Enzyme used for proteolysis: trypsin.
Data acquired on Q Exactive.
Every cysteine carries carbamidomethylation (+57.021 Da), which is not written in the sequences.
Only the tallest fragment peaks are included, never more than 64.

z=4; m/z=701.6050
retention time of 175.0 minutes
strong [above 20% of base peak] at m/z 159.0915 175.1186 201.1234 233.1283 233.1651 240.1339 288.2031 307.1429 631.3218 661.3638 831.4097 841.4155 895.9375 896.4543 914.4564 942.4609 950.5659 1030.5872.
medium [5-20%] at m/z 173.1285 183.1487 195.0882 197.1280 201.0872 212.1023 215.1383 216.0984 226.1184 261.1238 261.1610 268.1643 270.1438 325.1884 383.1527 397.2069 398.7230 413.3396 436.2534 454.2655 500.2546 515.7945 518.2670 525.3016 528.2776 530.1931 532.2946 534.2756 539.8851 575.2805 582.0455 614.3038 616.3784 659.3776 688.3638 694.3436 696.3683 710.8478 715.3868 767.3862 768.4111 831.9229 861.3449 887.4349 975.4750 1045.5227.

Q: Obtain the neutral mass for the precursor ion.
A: Evaluating 4 × (m/z − 1.00728) gives 2802.391 Da.

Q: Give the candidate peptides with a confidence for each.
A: EKPYPVAEVEQLDRLEEFPNICK [secure, 99%]

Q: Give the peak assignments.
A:
  240.1339 b2-H2O
  268.1643 internal PVA
  307.1429 y2
  325.1884 internal PNI
  397.2069 internal PVAE
  500.2546 b4-H2O
  518.2670 b4
  528.2776 internal RLEE
  534.2756 y4
  575.2805 y9 2+
  614.3038 y5-NH3
  631.3218 y5
  696.3683 b6-H2O
  710.8478 y11 2+
  767.3862 y12 2+
  831.4097 y13 2+
  887.4349 y14-NH3 2+
  895.9375 y14 2+
  896.4543 b8-H2O
  914.4564 b8
  1045.5227 y17 2+